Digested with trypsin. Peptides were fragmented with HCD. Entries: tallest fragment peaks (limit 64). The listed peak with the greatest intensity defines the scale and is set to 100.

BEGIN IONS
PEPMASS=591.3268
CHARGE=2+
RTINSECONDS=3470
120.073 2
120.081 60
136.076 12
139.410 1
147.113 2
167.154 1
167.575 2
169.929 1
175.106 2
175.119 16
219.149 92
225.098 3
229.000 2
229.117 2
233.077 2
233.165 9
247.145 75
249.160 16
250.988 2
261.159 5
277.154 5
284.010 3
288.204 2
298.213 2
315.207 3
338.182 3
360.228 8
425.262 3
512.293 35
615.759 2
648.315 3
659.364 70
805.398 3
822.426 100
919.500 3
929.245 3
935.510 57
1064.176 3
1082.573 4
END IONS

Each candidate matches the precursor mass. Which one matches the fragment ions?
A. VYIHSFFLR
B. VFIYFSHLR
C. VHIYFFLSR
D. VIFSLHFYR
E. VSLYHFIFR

VFIYFSHLR, listed as B. The number of matched b and y ions is 4 for A, 10 for B, 2 for C, 5 for D and 2 for E.

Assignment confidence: 99%
Assigned peaks: immonium F 120.081 | immonium Y 136.076 | y1 175.119 | a2 219.149 | internal SH 225.098 | internal FI-CO 233.165 | b2 247.145 | internal IY-CO 249.160 | internal FI 261.159 | internal IY 277.154 | y2 288.204 | internal SHL 338.182 | b3 360.228 | y3 425.262 | y4 512.293 | y5 659.364 | y6-NH3 805.398 | y6 822.426 | y7 935.510 | y8 1082.573